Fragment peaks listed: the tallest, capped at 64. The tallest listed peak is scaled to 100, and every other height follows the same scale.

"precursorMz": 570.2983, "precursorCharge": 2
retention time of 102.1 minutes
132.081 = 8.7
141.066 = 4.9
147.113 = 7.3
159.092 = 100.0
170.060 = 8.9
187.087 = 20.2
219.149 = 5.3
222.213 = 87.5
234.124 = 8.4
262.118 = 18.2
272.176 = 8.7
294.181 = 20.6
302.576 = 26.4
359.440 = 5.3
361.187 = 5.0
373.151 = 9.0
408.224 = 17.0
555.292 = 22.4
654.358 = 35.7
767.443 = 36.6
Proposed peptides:
* ADWLVFNFK (99%)
Molecular formula: C57H78N12O13
Matched intensity: 61%
Backbone bonds with an ion: 6 of 8
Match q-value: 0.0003
Measured neutral mass: 1138.582 Da
Order not shown by the fragments: A1-W3
Marked peaks: 147.11 is y1, 159.09 is imm(W), 234.12 is int FN-CO, 262.12 is int FN, 294.18 is y2, 361.19 is int VFN, 373.15 is b3, 408.22 is y3, 555.29 is y4, 654.36 is y5, 767.44 is y6

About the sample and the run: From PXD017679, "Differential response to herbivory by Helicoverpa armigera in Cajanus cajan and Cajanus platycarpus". The origin of the sample is Cajanus cajan. Sample details: material: leaf. The protease used was trypsin. The data come from Q Exactive HF.